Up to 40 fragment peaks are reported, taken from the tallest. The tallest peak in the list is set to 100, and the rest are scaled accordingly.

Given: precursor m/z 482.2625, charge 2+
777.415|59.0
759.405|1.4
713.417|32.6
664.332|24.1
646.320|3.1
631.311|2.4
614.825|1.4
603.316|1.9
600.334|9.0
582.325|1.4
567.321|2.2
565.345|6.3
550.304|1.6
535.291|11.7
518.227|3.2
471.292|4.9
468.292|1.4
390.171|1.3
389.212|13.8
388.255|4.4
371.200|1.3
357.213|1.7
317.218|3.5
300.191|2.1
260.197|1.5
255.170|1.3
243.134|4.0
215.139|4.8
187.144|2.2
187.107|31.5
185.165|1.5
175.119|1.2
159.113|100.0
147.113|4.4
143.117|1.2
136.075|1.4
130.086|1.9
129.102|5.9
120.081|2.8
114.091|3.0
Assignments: y1 +K 147.113 | y2 +I 260.197 | y3 +G 317.218 | y4 +A 388.255 | y5 +M(ox) 535.291 | y6 +E 664.332 | y7 +L 777.415 | y7^2 389.212 | b2 +SV 187.107 | b3 +L 300.191 | y1-18 129.102 | y1-17 130.086 | y5-64 471.292 | y6-64 600.334 | y6-18 646.320 | y7-64 713.417 | y7-18 759.405 | y7-64^2 357.213 | a2 159.113 | internal LE-28 215.139 | internal LE 243.134 | internal LEM(ox) 390.171
Plausible peptides: {"SVLEM(ox)AGIK": "99%"}
Modifications: oxidation on M5; Chemical formula: C41H74N10O14S; Share of listed intensity explained: 90%; Cleavages seen: 7 of 8; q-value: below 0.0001; Neutral mass: 962.510 Da; Residues the ladder does not order: S1-V2

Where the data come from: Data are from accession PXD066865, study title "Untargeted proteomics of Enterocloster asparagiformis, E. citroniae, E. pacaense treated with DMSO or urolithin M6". Experimental condition: material: cell lysate; treatment: vehicle (DMSO); time: 4 h. Protease for the digest: trypsin. Recorded on Orbitrap Fusion.